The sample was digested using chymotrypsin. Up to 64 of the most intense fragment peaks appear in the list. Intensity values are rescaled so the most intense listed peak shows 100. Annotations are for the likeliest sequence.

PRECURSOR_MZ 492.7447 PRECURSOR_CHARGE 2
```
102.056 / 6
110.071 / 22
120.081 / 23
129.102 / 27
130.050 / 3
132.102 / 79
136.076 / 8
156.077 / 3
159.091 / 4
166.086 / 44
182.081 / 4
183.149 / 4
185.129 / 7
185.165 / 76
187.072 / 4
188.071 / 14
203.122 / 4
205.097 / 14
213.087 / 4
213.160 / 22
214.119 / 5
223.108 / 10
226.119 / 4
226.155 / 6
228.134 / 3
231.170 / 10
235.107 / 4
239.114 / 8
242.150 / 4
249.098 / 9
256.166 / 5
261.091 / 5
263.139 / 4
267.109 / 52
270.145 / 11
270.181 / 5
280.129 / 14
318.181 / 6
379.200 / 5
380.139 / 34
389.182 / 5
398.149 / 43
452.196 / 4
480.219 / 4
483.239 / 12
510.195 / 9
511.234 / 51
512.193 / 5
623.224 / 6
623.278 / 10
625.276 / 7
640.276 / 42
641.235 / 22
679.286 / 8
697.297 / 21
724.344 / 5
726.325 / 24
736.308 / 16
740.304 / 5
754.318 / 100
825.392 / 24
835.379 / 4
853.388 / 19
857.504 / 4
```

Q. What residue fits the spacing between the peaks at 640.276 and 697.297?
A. Observed 57.021, residue mass 57.021, matched to glycine (G).

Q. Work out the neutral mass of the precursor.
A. It is 983.475 Da, since (m/z − 1.00728) × 2 gives that value.

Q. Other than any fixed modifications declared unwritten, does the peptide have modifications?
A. No, none to report.

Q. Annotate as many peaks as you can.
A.
m/z 102.056: E immonium
m/z 110.071: H immonium
m/z 132.102: y1
m/z 187.072: internal-EG
m/z 213.160: y2-H2O
m/z 214.119: internal-GGV
m/z 231.170: y2
m/z 239.114: a2
m/z 249.098: b2-H2O
m/z 261.091: internal-EM
m/z 267.109: b2
m/z 270.181: y3-H2O
m/z 380.139: b3-H2O
m/z 398.149: b3
m/z 483.239: a4
m/z 511.234: b4
m/z 640.276: b5
m/z 679.286: b6-H2O
m/z 697.297: b6
m/z 726.325: a7
m/z 736.308: b7-H2O
m/z 754.318: b7
m/z 825.392: a8
m/z 835.379: b8-H2O
m/z 853.388: b8

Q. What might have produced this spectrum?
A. HEMIEGGVI (99%)

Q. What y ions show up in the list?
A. y1 and y2.

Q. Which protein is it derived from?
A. ATP synthase subunit beta, mitochondrial (atp-2, P46561), residues 257 to 265.